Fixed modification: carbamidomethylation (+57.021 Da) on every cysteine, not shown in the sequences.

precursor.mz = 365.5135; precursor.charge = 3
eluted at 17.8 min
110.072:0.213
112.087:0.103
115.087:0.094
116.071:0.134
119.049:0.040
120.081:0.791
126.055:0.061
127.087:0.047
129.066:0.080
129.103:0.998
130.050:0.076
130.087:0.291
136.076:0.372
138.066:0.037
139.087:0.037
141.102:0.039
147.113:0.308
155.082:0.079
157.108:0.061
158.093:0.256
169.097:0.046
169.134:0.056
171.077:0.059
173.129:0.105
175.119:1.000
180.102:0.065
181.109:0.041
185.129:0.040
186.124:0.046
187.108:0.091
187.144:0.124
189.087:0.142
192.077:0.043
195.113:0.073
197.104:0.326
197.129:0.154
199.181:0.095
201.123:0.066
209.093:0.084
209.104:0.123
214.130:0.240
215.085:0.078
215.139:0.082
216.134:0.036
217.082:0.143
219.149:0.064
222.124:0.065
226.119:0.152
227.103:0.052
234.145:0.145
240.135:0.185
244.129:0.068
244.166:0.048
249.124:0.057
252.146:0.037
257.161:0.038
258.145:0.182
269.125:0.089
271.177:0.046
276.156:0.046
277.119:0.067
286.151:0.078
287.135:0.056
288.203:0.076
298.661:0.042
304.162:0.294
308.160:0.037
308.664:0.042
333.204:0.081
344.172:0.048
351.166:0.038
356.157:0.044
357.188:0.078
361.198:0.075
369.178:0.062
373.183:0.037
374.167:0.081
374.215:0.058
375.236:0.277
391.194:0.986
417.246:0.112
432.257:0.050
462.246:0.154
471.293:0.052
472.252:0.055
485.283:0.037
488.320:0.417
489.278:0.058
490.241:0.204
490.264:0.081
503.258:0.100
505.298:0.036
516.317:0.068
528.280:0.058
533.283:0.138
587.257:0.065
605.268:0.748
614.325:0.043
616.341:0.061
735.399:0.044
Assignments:
175.119 y1 +R
304.162 y2 +E
391.194 y3 +S
490.264 y4 +V
214.130 b2 +GR
361.198 b3 +F
490.241 b4 +E
605.268 b5 +D
157.108 y1-H2O
158.093 y1-NH3
286.151 y2-H2O
287.135 y2-NH3
373.183 y3-H2O
374.167 y3-NH3
472.252 y4-H2O
197.104 b2-NH3
344.172 b3-NH3
587.257 b5-H2O
333.204 a3
462.246 a4
112.087 imm R-NH3
120.081 imm F
Matches:
1. GRFEDVSER, 99%
Modified residues: none | Chemical formula: C45H71N15O17 | Calculated mass: 1093.5152 Da | Intensity explained: 42% | Measured neutral mass: 1093.519 Da

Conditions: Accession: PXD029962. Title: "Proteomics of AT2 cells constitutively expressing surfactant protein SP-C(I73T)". The sample was taken from Mus musculus. Sample details: strain: C57BL/6J; material: isolated lung alveolar type 2 cells; genotype: wild type (WT/CreERT). The digest was prepared with trypsin. Acquisition: HCD on Q Exactive HF.